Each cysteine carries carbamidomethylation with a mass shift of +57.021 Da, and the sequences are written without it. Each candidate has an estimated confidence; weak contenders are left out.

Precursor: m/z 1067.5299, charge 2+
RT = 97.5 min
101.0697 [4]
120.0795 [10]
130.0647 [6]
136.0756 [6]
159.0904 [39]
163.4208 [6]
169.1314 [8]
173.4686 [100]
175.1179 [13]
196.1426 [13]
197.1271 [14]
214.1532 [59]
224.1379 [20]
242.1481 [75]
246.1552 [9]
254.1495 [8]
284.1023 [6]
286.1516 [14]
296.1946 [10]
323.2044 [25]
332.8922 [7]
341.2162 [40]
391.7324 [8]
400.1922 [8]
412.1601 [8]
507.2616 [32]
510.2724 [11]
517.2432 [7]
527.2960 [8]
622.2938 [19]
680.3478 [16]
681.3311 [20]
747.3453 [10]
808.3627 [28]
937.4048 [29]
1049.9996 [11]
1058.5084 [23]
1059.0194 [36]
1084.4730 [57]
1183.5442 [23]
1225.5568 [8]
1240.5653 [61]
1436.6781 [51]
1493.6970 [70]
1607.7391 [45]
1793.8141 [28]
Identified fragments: b2 at 242.1481; y13 at 1493.6970; y10 at 1240.5653; a2 at 214.1532; y8 at 1084.4730; y12 at 1436.6781; y14 at 1607.7391; b3 at 341.2162; immonium W at 159.0904; precursor-NH3^2 at 1059.0194; y4 at 507.2616; y7 at 937.4048; y15 at 1793.8141; y6 at 808.3627; b3-H2O at 323.2044; precursor-H2O^2 at 1058.5084; y9 at 1183.5442; b6-NH3 at 681.3311; b2-H2O at 224.1379; y5 at 622.2938; b6-H2O at 680.3478; internal PV at 197.1271; internal VW at 286.1516; y1 at 175.1179; b4-NH3 at 510.2724; immonium F at 120.0795; y13^2 at 747.3453; y2 at 246.1552; internal GPV at 254.1495; internal PV-CO at 169.1314; b4 at 527.2960; internal VWN at 400.1922; a1 at 101.0697
Shortlist:
* QIVWNGPVGVFEWDNFAR (99%)
Modified residues: none
Share of listed intensity explained: 82%
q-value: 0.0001
Protein: Phosphoglycerate kinase (ROHU_030517, A0A498LZY5)
Residues: 333-350
Precursor neutral mass: 2133.045 Da
Order taken from the database: Q1-I2, P7-V8, N15-F16

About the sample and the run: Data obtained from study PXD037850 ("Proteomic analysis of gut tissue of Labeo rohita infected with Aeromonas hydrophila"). Sample source (organism): Labeo rohita. Sample details: material: intestine tissue; treatment: vehicle (PBS injection); time: 48 hours post infection. The sample was digested using trypsin. Mass spectrometer Orbitrap Fusion, fragmentation HCD.